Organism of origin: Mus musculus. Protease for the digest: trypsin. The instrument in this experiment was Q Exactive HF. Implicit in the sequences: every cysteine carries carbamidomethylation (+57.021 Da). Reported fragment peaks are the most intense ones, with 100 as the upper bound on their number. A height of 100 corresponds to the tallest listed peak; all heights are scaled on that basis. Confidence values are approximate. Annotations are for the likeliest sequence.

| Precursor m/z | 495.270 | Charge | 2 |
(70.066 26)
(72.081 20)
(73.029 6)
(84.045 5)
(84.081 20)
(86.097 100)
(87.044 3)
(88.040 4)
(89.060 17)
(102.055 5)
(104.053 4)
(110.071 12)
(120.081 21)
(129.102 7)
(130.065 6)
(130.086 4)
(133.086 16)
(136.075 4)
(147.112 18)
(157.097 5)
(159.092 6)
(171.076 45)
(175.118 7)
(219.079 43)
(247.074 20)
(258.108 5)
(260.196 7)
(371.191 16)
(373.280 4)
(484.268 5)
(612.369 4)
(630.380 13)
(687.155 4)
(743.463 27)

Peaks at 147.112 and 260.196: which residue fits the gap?
The gap is 113.084, which matches leucine or isoleucine (L/I), residue mass 113.084.

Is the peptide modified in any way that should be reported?
No reportable modification.

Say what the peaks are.
147.112: y1, 260.196: y2, 373.280: y3, 630.380: y5, 743.463: y6, 247.074: b2, 129.102: y1-H2O, 130.086: y1-NH3, 612.369: y5-H2O, 88.040: a1, 219.079: a2, 258.108: int. EQ, 371.191: int. LEQ, 84.045: imm E-H2O, 84.081: imm K-NH3, 86.097: imm L/I, 102.055: imm E, 104.053: imm M

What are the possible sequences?
DMLEQLLK
Match confidence: 99%

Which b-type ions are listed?
b2.